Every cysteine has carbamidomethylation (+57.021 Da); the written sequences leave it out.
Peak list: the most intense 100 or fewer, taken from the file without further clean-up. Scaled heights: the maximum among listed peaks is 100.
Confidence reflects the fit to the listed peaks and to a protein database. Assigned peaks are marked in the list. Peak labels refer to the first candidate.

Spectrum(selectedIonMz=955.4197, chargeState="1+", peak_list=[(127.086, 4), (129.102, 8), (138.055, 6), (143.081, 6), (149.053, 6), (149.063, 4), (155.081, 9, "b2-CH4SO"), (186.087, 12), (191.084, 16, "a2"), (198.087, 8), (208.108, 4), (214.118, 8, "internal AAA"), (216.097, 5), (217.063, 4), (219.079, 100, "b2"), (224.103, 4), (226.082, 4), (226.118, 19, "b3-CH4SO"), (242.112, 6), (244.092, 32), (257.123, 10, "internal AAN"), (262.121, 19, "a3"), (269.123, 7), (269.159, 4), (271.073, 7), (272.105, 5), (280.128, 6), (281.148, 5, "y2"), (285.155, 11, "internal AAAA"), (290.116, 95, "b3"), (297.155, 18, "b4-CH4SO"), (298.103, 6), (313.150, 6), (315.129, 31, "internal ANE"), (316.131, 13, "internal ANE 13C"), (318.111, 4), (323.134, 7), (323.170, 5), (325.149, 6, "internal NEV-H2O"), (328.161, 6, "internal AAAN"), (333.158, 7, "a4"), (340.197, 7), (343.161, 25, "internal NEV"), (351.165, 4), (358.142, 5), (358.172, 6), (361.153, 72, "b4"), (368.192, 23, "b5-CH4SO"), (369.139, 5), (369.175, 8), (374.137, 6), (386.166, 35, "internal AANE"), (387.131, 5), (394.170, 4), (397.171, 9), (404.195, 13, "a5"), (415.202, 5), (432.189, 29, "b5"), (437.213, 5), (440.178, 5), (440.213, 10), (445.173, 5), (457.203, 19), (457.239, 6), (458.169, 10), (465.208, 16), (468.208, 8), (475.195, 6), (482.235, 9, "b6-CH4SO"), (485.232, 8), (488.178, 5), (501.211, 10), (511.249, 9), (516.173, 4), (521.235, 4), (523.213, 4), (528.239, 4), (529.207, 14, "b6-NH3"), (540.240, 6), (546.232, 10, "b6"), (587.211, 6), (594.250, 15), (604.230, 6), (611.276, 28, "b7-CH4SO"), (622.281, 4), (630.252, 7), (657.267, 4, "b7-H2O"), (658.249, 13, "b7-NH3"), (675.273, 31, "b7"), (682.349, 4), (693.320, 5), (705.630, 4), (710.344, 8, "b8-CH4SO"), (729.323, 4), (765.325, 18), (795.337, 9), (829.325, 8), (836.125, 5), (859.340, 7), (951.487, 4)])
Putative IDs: {"M(+15.99)AAAANEVY": 0.99}
Error: +0.8 ppm; Bonds covered: 6 of 8; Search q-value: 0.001

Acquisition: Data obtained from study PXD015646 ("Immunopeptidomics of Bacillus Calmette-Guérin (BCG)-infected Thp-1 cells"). Sample conditions: organism: Homo sapiens infected with Mycobacterium bovis BCG; strain: THP-1; material: macrophage-like cells (PMA-differentiated); treatment: infection with BCG-GFP; extract: HLA class I-bound peptides (W6/32 immunoprecipitation); fraction: pooled even HPLC fractions. Note that the peptides were measured with no protease digestion. Acquisition instrument: Orbitrap Fusion Lumos.